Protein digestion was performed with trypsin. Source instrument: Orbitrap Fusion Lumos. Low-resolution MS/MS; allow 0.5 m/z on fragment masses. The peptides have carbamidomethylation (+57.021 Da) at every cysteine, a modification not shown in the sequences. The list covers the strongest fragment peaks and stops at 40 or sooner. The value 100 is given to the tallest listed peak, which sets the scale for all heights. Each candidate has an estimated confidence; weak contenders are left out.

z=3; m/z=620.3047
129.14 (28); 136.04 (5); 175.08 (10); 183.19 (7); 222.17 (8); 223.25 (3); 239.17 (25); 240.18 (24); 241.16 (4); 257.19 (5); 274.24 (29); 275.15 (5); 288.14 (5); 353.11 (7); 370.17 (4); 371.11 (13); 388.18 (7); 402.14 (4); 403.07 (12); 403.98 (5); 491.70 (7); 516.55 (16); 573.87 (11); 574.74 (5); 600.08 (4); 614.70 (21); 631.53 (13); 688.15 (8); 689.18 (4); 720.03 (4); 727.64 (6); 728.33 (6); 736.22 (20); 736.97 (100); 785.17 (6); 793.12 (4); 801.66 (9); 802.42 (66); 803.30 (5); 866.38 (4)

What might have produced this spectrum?
QKMPLDDLDREDEVR
Certainty: almost certain, 99%

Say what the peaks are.
274.24 y2+, 129.14 b2++, 239.17 b2-H2O+, 614.70 prec-H2O+++, 736.22 y12++, 516.55 y8++, 631.53 y10++, 371.11 b3-NH3+, 403.07 y3+, 573.87 y9++, 175.08 y1+, 801.66 y13++, 688.15 y11++, 388.18 b3+, 403.98 y3+ isotope, 402.14 y6++, 370.17 b3-H2O+

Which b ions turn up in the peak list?
b2 and b3.